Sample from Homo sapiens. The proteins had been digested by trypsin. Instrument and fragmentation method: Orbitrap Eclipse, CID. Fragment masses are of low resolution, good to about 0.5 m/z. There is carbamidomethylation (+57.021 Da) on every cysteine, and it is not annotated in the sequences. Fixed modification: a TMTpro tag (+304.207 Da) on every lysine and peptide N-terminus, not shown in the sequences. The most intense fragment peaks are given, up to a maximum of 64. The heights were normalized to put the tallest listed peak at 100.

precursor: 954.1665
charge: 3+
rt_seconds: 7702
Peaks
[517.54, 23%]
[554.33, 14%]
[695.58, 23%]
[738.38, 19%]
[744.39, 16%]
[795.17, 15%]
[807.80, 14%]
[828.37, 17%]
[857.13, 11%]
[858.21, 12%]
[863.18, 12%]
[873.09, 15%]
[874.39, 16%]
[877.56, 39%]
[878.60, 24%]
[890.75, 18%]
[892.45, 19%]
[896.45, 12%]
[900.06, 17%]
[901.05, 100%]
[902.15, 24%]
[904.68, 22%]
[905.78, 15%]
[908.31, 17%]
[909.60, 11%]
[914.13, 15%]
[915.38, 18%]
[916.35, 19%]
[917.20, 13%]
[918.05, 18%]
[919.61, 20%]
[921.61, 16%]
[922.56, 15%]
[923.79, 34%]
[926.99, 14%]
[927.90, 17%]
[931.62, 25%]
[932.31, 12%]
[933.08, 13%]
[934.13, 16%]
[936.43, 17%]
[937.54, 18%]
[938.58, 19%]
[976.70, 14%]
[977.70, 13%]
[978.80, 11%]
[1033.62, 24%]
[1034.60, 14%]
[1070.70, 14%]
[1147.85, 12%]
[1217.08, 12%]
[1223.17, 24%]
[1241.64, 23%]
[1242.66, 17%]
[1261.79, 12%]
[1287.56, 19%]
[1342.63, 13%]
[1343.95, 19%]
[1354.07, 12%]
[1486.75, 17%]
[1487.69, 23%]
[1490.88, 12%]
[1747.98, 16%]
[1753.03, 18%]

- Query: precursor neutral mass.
  2859.478 Da = 3 × (m/z − 1.00728).

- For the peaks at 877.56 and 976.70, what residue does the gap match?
  The gap is 99.14, which matches valine (V), residue mass 99.07.

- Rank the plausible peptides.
  VLSDSAVGIDLGSTGDTTEALHELR (almost certain, 99%)

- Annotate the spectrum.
  554.33 [y4] | 738.38 [y6] | 1241.64 [y11] | 1342.63 [y12] | 1486.75 [y14] | 858.21 [y16++] | 877.56 [b6] | 976.70 [b7] | 1033.62 [b8] | 1261.79 [b10] | 896.45 [b16++] | 1343.95 [b24++] | 934.13 [y18-H2O++] | 517.54 [b2 or b8++] | 878.60 [b6 13C] | 1034.60 [b8 13C] | 1242.66 [y11 13C]

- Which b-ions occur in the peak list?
  b6, b7, b8, b10, b16 and b24.